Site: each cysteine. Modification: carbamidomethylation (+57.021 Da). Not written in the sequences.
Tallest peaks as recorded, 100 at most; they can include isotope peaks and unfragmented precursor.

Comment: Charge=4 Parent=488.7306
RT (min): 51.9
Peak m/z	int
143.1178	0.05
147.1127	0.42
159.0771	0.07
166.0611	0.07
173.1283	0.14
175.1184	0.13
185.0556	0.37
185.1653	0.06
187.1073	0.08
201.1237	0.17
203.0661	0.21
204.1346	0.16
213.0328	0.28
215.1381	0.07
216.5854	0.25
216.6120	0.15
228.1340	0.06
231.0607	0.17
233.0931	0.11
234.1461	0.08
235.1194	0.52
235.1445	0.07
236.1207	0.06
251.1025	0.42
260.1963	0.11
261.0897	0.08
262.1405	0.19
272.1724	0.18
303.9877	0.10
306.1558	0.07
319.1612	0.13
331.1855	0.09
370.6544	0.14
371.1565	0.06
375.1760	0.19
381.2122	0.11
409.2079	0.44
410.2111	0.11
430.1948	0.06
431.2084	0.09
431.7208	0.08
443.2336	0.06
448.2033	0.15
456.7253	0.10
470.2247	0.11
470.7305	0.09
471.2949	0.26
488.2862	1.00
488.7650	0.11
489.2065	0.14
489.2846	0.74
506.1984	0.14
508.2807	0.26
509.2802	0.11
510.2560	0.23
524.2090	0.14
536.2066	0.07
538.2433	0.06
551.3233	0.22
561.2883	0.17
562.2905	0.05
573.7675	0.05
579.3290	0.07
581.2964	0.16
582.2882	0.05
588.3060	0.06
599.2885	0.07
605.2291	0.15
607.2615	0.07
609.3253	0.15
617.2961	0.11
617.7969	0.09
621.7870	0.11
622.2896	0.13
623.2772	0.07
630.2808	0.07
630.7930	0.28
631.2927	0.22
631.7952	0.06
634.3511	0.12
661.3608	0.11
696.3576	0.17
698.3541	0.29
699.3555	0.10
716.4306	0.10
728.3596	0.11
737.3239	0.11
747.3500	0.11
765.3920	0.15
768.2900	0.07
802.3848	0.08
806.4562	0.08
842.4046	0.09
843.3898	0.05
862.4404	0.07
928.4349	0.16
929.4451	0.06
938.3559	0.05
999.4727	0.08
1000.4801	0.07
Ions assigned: 147.11 y1 | 187.11 y2-NH3 | 204.13 y2 | 319.16 y3 | 375.18 y7²⁺ | 430.19 y4-H2O | 448.20 y4 | 470.22 b8²⁺ | 470.73 b8²⁺+i | 561.29 y5 | 562.29 y5+i | 621.79 b11-H2O²⁺ | 622.29 b11-H2O²⁺+i | 630.79 b11²⁺ | 631.29 b11²⁺+i | 631.80 b11²⁺+2i | 802.38 b7
Best candidate: R(cit)GQTCVVHYTGMLEDGK, 60% / RGQ(deam)TCVVHYTGMLEDGK, 25%
Protein: Peptidyl-prolyl cis-trans isomerase FKBP1A (FKBP1A, P18203); Organism: Bos taurus; Precursor neutral mass: 1950.893 Da

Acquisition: This sample is of Bos taurus origin. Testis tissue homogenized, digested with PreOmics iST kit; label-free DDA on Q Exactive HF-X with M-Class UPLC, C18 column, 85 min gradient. The sample: material: testes parenchyma. The proteins underwent trypsin digestion. The peptide ions were fragmented by HCD.